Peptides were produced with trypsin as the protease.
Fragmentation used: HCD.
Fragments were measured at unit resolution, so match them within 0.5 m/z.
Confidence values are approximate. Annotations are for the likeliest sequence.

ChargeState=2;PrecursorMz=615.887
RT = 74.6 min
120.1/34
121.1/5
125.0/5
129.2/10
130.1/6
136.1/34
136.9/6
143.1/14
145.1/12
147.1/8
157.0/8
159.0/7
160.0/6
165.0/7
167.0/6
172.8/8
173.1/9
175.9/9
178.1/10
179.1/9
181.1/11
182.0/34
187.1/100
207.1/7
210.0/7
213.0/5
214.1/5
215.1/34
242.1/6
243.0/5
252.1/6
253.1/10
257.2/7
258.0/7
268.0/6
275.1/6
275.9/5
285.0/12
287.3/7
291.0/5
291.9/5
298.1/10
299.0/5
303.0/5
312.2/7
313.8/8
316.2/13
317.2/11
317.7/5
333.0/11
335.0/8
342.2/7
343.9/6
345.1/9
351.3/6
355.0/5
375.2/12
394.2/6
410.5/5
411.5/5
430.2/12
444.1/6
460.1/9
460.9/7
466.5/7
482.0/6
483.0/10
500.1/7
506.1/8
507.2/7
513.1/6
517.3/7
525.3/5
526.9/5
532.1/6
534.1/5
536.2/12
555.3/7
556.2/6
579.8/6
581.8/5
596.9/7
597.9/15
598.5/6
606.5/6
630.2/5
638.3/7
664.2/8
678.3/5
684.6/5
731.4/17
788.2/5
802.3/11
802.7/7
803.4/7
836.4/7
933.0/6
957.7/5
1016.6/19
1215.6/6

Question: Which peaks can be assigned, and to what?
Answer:
147.1: y1
317.2: y3
430.2: y4
517.3: y5
731.4: y7
802.3: y8
1016.6: y10
215.1: b2
316.2: b3
242.1: y2-H2O
298.1: b3-H2O
187.1: a2

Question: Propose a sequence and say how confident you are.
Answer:
#1 TITLATLSLGIK (0.99)